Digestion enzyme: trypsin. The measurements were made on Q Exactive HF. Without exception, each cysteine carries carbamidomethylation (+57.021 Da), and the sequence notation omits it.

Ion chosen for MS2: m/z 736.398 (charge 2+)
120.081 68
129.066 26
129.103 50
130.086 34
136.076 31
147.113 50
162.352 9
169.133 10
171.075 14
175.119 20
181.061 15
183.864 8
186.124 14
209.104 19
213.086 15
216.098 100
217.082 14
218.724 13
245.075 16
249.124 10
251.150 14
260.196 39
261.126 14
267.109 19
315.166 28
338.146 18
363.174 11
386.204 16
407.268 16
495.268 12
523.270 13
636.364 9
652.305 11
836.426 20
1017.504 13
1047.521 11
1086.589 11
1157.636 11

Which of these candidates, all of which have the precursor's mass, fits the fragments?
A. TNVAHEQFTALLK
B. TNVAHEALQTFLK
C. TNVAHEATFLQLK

Select B (TNVAHEALQTFLK).

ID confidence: 0.99
Matched peaks: 120.081 imm. F, 129.103 y1-H2O, 130.086 y1-NH3, 147.113 y1, 209.104 internal AH, 216.098 b2, 249.124 internal TF, 260.196 y2, 267.109 internal HE, 315.166 b3, 338.146 internal AHE, 386.204 b4, 407.268 y3, 495.268 a5, 523.270 b5, 636.364 y5, 652.305 b6, 836.426 b8, 1047.521 b10-H2O, 1086.589 y9, 1157.636 y10